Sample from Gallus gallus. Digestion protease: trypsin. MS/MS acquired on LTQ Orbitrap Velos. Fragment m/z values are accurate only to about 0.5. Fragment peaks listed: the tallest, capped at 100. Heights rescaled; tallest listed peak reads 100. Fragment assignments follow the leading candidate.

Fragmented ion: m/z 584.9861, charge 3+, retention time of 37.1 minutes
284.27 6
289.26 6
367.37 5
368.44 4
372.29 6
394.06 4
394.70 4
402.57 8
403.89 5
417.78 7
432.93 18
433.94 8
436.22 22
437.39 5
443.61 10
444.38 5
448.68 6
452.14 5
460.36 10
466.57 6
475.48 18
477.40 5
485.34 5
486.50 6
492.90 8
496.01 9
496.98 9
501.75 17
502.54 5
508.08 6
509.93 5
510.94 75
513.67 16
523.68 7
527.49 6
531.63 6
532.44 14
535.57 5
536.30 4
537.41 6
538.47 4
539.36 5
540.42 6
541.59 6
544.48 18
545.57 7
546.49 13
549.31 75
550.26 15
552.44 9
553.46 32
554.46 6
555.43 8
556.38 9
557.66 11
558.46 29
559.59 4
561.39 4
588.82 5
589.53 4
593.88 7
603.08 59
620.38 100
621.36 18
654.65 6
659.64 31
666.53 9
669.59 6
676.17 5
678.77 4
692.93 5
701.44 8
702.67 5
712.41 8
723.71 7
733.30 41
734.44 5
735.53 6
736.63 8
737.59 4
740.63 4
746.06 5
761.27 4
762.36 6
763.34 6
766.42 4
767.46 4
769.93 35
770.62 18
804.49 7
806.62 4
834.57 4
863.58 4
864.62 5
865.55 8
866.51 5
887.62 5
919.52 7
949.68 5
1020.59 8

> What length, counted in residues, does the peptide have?
Residue count: 16.

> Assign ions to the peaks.
y2+ at 289.26 | b12+++ or y7++ at 402.57 | y3+ at 436.22 | y3+ isotope at 437.39 | y8++ at 460.36 | b9++ at 475.48 | y9++ at 496.01 | b10-H2O++ at 501.75 | b10++ at 510.94 | y10++ at 544.48 | y4+ at 549.31 | y4+ isotope at 550.26 | b11-H2O++ at 558.46 | b12++ at 603.08 | y5+ at 620.38 | y5+ isotope at 621.36 | b13++ at 659.64 | b6+ at 666.53 | y13++ at 701.44 | y6+ or b14++ at 733.30 | y14++ at 769.93 | y7+ at 804.49 | b8+ at 834.57 | y8+ at 919.52 | b9+ at 949.68 | b10+ at 1020.59

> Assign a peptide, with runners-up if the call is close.
TIHKVSPADALALM[+15.9949]NR
ID confidence: confident

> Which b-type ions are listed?
b6, b8, b9, b10, b12 and b13.